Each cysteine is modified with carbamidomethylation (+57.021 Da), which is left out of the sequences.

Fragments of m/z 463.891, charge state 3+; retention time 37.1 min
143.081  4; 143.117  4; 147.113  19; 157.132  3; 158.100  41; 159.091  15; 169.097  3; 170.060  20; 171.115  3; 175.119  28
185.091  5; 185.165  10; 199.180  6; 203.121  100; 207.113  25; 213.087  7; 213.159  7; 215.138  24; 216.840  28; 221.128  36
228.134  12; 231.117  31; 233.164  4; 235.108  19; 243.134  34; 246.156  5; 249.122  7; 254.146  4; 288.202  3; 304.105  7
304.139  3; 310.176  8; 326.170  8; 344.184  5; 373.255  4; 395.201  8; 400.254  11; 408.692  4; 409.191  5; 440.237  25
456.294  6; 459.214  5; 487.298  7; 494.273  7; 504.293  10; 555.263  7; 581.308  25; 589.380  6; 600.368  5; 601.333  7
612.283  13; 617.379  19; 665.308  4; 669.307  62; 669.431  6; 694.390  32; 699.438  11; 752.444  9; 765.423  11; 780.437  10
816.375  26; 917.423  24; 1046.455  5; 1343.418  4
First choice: MVLETFGGDGHAR
Confidence: high
Formula: C59H92N18O19S
Theoretical neutral mass: 1388.6507 Da
Explained intensity: 37%
Bonds covered: 9 of 12
Source protein: Fibrinogen alpha chain (FGA, P02672)
Protein positions: 262-274
Residues whose order the peaks leave open: M1-V2, L3-E4, G10-H11
Fragment annotation: y1 (175.119) | a2 (203.121) | b2 (231.117) | y2 (246.156) | int(LET-18) (326.170) | int(LET) (344.184) | y8^2 (408.692) | y4 (440.237) | y9^2 (459.214) | y5 (555.263) | y6 (612.283) | y7 (669.307) | y8 (816.375) | y9 (917.423)

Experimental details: The sample was sourced from Bos taurus. Sample conditions: material: anterior pituitary; treatment: high plane of nutrition; time: 21 weeks of age. Enzymatic digestion was performed using trypsin. Spectra were acquired by HCD fragmentation; the instrument was Q Exactive HF.